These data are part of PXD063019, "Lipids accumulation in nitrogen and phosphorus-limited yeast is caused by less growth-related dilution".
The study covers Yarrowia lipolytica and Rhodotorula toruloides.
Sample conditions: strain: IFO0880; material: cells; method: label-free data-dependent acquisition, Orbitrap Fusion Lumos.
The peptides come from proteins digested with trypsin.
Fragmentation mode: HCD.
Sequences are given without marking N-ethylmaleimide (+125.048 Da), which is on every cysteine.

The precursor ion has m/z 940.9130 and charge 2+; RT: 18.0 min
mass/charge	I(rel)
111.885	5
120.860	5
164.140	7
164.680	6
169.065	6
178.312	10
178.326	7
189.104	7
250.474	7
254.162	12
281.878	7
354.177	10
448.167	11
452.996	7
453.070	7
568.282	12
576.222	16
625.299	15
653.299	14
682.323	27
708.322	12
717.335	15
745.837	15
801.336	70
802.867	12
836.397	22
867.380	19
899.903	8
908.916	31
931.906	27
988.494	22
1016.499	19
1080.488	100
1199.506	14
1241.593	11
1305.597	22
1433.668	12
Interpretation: RPQGEGGPGPM[Oxidation]PQQGGGEE (prob. 0.99)
Modified residues: oxidation on M11 | Chemical formula: C75H117N25O30S
Marked peaks: 448.167: y5; 576.222: y6; 801.336: y8; 1199.506: y12; 254.162: b2; 568.282: b5; 625.299: b6; 682.323: b7; 836.397: b9; 1080.488: b11; 1305.597: b13; 653.299: b13^2; 1433.668: b14; 717.335: b14^2; 745.837: b15^2; 802.867: b17^2; 867.380: b18^2; 1241.593: b13-CH4SO; 708.322: b14-H2O^2; 908.916: precursor-CH4SO^2; 931.906: precursor-H2O^2; 354.177: internal PQQ